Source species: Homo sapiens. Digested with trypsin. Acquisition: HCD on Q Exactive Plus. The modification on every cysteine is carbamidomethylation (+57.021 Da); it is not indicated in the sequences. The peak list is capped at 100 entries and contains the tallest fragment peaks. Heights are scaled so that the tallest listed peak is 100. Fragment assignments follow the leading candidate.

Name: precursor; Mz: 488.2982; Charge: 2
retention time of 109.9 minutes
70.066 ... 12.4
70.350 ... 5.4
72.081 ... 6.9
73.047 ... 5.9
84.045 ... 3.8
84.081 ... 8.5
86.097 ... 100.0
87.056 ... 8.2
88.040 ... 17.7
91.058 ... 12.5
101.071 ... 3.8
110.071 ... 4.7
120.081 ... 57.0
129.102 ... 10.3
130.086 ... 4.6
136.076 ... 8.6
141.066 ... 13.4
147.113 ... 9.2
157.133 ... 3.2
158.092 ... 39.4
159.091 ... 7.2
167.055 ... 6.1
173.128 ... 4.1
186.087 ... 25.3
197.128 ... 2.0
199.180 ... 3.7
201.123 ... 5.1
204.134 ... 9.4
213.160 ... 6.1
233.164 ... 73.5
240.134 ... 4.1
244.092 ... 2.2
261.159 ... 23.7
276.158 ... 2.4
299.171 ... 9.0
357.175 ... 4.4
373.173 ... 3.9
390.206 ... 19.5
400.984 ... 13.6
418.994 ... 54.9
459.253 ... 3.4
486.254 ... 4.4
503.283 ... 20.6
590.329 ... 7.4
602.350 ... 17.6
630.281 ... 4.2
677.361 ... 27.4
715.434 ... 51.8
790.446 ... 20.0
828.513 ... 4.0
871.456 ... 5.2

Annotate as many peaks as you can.
147.113 is y1 +K | 276.158 is y2 +E | 503.283 is y4 +LN | 602.350 is y5 +V | 715.434 is y6 +L | 828.513 is y7 +I | 261.159 is b2 +FI | 129.102 is y1-H2O | 130.086 is y1-NH3 | 373.173 is y3-NH3 | 486.254 is y4-NH3 | 233.164 is a2 | 213.160 is int(LV) | 244.092 is int(NE) | 357.175 is int(LNE) | 72.081 is imm. V | 84.045 is imm. E-H2O | 84.081 is imm. K-NH3 | 86.097 is imm. L/I | 87.056 is imm. N | 120.081 is imm. F

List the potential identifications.
#1 FILVLNEK	0.99
Probably mixed in: NALSSLWGK (2+), giving 186.087 is b2 | 204.134 is y2 | 299.171 is b3 | 590.329 is y5 | 677.361 is y6 | 790.446 is y7